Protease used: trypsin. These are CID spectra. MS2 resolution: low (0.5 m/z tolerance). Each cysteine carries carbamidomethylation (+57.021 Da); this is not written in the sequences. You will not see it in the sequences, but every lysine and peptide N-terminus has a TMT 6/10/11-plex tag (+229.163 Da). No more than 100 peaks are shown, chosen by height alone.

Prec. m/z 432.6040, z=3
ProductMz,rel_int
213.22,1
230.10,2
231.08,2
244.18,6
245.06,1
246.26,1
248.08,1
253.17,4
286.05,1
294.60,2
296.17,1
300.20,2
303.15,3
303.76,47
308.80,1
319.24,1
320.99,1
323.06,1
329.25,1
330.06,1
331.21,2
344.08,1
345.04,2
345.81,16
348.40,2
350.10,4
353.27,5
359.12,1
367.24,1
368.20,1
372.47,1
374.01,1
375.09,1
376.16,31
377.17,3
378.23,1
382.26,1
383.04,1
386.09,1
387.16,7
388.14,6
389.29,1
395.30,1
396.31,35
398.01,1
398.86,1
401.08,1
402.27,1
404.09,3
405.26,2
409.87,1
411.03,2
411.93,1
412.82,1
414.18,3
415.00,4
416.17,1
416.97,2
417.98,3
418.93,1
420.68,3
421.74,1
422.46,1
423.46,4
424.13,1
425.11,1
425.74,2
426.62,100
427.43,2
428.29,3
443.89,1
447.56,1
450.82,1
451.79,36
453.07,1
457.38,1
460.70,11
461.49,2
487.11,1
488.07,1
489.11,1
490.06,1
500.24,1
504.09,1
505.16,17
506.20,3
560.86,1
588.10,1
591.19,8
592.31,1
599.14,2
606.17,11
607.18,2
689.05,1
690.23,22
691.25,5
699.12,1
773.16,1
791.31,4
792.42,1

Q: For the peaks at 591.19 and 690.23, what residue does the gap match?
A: Gap 99.04: valine (V), residue mass 99.07.

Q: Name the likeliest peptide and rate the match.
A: TLFVTEK
Estimated confidence: 0.98
Close rivals: none in contention

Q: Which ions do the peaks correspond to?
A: 303.76 = y3++; 451.79 = b6-H2O++; 396.31 = b5++; 376.16 = y1; 690.23 = b4; 505.16 = y2; 345.81 = b4++; 460.70 = b6++; 606.17 = y3; 591.19 = b3; 387.16 = b5-H2O++; 691.25 = b4 13C; 353.27 = y4++; 791.31 = b5; 253.17 = y2++; 377.17 = y1 13C; 506.20 = y2 13C; 303.15 = a1; 607.18 = y3 13C; 592.31 = b3 13C; 792.42 = b5 13C

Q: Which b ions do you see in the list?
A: b3, b4, b5 and b6.